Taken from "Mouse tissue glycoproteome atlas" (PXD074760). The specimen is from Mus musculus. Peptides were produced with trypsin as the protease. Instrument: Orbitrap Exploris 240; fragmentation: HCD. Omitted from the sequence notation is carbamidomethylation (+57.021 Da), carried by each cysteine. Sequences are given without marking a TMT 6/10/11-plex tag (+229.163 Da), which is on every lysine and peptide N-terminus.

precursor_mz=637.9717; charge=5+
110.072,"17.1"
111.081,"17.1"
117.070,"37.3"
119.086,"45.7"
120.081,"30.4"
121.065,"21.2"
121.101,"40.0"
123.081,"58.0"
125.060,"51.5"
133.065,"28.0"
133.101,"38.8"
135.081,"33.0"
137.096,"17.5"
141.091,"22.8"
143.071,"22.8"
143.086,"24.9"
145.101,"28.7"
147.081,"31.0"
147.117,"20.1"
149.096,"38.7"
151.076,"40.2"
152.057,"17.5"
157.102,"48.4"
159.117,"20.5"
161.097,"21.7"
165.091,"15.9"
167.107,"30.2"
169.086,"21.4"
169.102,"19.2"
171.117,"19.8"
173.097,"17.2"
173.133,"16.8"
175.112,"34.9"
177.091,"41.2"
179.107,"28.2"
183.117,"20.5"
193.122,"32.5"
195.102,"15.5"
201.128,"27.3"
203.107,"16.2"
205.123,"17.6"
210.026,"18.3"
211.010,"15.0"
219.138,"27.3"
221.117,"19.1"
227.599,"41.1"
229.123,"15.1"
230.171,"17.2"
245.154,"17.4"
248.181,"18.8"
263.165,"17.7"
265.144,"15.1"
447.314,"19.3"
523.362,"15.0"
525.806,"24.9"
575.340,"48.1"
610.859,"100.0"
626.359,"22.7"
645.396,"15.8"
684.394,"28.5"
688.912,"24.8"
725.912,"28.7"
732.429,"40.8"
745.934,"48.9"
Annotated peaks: immonium F 120.081, whole tag 230.171, y2 447.314, y6^2 523.362, b5^2 525.806, b6^2 575.340, b7^2 610.859, y8^2 645.396, b8^2 684.394, y9^2 688.912, b9-H2O^2 725.912, y10^2 745.934
Match: KTCTTVAFTQVNSEDKGALAK
Reliability: fairly high
Molecular formula: C128[13C]16H241N31[15N]4O42S | Intensity explained: 22% | From protein: Large ribosomal subunit protein eL8 (Rpl7a, P12970) | Protein positions: 197-217 | Precursor neutral mass: 3184.822 Da | Order not shown by the fragments: K1-T5, T9-V11, E14-D15, K16-L19, A20-K21